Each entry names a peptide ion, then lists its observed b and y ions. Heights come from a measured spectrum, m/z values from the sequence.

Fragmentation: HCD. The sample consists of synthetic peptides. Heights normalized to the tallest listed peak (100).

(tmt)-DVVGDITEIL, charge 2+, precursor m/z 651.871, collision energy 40
132.102[3] = y1|245.186[7] = y2|345.197[13] = b1|444.266[22] = b2|543.334[23] = b3|
600.355[12] = b4|715.382[100] = b5|828.466[14] = b6|929.514[8] = b7|1058.557[8] = b8

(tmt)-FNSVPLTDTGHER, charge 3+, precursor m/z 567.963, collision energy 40
175.119[18] = y1|221.114[2] = y3++|249.625[1] = y4++|300.148[2] = y5++|304.162[5] = y2|
377.239[20] = b1|408.186[1] = y7++|441.220[4] = y3|491.282[51] = b2|498.242[10] = y4|
578.314[100] = b3|599.290[49] = y5|677.382[31] = b4|714.317[13] = y6|815.364[28] = y7|
928.448[11] = y8|1025.501[20] = y9

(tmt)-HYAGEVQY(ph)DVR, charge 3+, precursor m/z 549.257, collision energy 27
175.119[6] = y1|265.650[16] = b2++|274.187[42] = y2|301.168[22] = b3++|329.679[17] = b4++|
367.229[19] = b1|380.655[20] = y5++|389.214[5] = y3|394.200[100] = b5++|430.189[36] = y6++|
443.735[32] = b6++|494.710[2] = y7++|507.764[16] = b7++|523.221[3] = y8++|530.292[13] = b2|
558.740[1] = y9++|601.330[18] = b3|629.279[4] = b8++|632.244[42] = y4|640.271[3] = y10++|
658.351[11] = b4|686.792[26] = b9++|760.303[53] = y5|787.394[52] = b5|859.371[22] = y6|
886.462[14] = b6|988.414[2] = y7|1045.435[14] = y8|1116.472[2] = y9

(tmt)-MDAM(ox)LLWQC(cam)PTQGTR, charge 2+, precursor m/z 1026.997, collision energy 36
175.119[17] = y1|361.211[22] = b1|461.247[7] = y4|476.238[100] = b2|547.275[32] = b3|
659.347[27] = y6|694.310[15] = b4|807.394[17] = b5|819.378[30] = y7|920.478[15] = b6|
947.436[32] = y8|1106.558[6] = b7|1133.516[57] = y9|1234.616[6] = b8|1246.600[29] = y10|
1359.684[26] = y11

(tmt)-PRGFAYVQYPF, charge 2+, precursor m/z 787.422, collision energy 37
166.086[4] = y1|263.139[100] = y2|379.729[5] = b5++|426.202[9] = y3|461.261[30] = b6++|
483.324[3] = b2|510.795[32] = b7++|574.824[73] = b8++|656.356[4] = b9++|687.414[2] = b4|
758.451[9] = b5|921.514[34] = b6|1020.583[40] = b7|1148.641[50] = b8|1311.705[12] = b9

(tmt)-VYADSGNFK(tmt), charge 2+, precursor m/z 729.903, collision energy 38
329.239[100] = b1|376.276[63] = y1|492.302[49] = b2|523.344[29] = y2|563.339[23] = b3|
637.387[10] = y3|678.366[69] = b4|694.409[22] = y4|765.398[11] = b5|781.441[68] = y5|
822.419[8] = b6|896.468[18] = y6|936.462[21] = b7|967.505[22] = y7|1083.531[9] = b8|
1130.568[38] = y8

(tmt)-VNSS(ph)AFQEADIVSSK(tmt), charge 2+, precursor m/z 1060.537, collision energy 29
329.239[67] = b1|376.276[75] = y1|443.282[41] = b2|463.308[50] = y2|530.314[20] = b3|
550.340[100] = y3|649.408[47] = y4|762.492[68] = y5|877.519[25] = y6|915.417[13] = b6|
948.556[40] = y7|1077.599[25] = y8|1172.519[15] = b8|1205.657[14] = y9|1352.726[13] = y10|
1358.583[10] = b10|1423.763[23] = y11

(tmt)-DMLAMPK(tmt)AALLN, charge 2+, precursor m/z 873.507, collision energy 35
345.197[48] = b1|476.238[36] = b2|589.322[51] = b3|623.359[35] = b7++|658.877[56] = b8++|
660.359[67] = b4|694.396[100] = b9++|750.938[99] = b10++|791.399[63] = b5|807.480[59] = b11++|
955.614[53] = y7|1086.654[14] = y8|1157.691[11] = y9|1401.816[9] = y11

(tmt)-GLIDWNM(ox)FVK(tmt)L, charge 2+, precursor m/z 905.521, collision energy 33
287.192[10] = b1|400.276[36] = b2|489.360[32] = y2|513.360[31] = b3|588.428[14] = y3|
628.387[100] = b4|735.497[13] = y4|814.466[8] = b5|839.973[34] = b10++|882.532[6] = y5|
928.509[14] = b6|996.575[7] = y6|1075.544[4] = b7|1182.654[20] = y7|1222.613[4] = b8|
1297.681[11] = y8|1321.681[6] = b9

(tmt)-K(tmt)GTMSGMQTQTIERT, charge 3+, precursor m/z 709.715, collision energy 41
120.066[4] = y1|276.167[46] = y2|294.218[10] = b1++|322.728[14] = b2++|373.252[55] = b3++|
405.209[15] = y3|438.772[29] = b4++|482.289[38] = b5++|510.799[100] = b6++|518.293[21] = y4|
576.320[61] = b7++|587.428[9] = b1|619.341[22] = y5|640.349[55] = b8++|644.450[4] = b2|
690.873[20] = b9++|745.497[6] = b3|747.400[24] = y6|754.902[11] = b10++|805.426[6] = b11++|
848.447[20] = y7|861.968[1] = b12++|876.538[4] = b4|926.489[5] = b13++|976.506[13] = y8|
1020.591[11] = b6|1107.546[4] = y9|1151.632[8] = b7|1164.568[8] = y10|1251.600[8] = y11|
1279.690[3] = b8|1380.738[1] = b9|1382.640[4] = y12|1540.709[5] = y14

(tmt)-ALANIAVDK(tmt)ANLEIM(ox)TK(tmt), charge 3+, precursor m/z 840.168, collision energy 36
301.207[100] = b1|376.276[98] = y1|414.291[78] = b2|477.323[42] = y2|485.328[55] = b3|
599.371[89] = b4|624.359[15] = y3|677.927[42] = b9++|712.456[51] = b5|713.445[42] = b10++|
737.443[13] = y4|761.457[24] = y9++|770.467[64] = b11++|783.493[42] = b6|827.009[38] = b12++|
866.485[7] = y5|868.505[5] = y11++|882.561[22] = b7|891.530[67] = b13++|904.024[5] = y12++|
948.072[20] = b14++|979.570[4] = y6|997.588[47] = b8|1017.587[4] = y14++|1021.590[18] = b15++|
1053.106[4] = y15++|1093.612[4] = y7|1109.648[4] = y16++|1164.650[4] = y8

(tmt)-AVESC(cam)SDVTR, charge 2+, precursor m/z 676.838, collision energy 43
175.119[83] = y1|276.167[14] = y2|301.207[65] = b1|375.235[100] = y3|400.276[36] = b2|
490.262[6] = y4|529.318[39] = b3|577.294[6] = y5|616.350[19] = b4|737.325[4] = y6|
776.381[8] = b5|824.357[20] = y7|863.413[5] = b6|953.399[10] = y8|978.440[47] = b7|
1052.468[9] = y9|1077.508[3] = b8